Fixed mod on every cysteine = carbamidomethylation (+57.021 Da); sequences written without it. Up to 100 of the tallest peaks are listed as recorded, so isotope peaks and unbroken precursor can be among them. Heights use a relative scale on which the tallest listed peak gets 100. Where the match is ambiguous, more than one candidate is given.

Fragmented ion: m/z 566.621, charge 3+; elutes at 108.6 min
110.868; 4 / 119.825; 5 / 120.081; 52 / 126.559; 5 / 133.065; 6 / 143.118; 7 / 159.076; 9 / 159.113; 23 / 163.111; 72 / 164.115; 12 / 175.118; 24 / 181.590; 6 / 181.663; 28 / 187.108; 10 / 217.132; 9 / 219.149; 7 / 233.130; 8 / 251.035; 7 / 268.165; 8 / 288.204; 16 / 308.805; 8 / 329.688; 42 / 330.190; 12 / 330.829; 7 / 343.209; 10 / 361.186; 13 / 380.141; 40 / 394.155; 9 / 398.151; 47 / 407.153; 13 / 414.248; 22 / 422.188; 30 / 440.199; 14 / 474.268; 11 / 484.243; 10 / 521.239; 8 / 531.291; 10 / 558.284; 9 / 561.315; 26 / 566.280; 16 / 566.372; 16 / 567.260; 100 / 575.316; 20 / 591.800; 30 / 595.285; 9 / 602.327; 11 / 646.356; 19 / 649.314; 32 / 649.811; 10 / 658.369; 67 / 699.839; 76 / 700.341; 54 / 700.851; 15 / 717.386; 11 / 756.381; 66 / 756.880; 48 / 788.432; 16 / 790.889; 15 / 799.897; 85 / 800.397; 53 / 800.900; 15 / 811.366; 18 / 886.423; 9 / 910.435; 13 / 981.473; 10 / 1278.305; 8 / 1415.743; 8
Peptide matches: {"VSITDAAMVAAATLADR with a sodium ion in place of a proton (+21.982 Da) (unlocalised)": 0.90}
From protein: ATP-dependent Clp protease ATP-binding subunit ClpC1 (clpC1, P9WPC9)
Neutral mass: 1696.841 Da
Explained peaks:
y1 +R: 175.118
y3 +AD: 361.186
y4 +L: 474.268
y5 +T: 575.316
y6 +A: 646.356
y7 +A: 717.386
y8 +A: 788.432
y13^2+: 649.314
y14^2+ +T: 699.839
y15^2+ +I: 756.381
y16^2+ +S: 799.897
b2 +VS: 187.108
b8: 811.366
b9 +V: 910.435
b10 +A: 981.473
y5-17: 558.284
y16-18^2+: 790.889
a2: 159.113
y13^2+ M+1: 649.811
y14^2+ M+1: 700.341
y15^2+ M+1: 756.880
y16^2+ M+1: 800.397
y16^2+ M+2: 800.900

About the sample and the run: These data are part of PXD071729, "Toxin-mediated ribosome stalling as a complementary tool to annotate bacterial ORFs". The sample was obtained from Mycobacterium tuberculosis H37Rv. The digest was prepared with trypsin. Which instrument? Orbitrap Eclipse.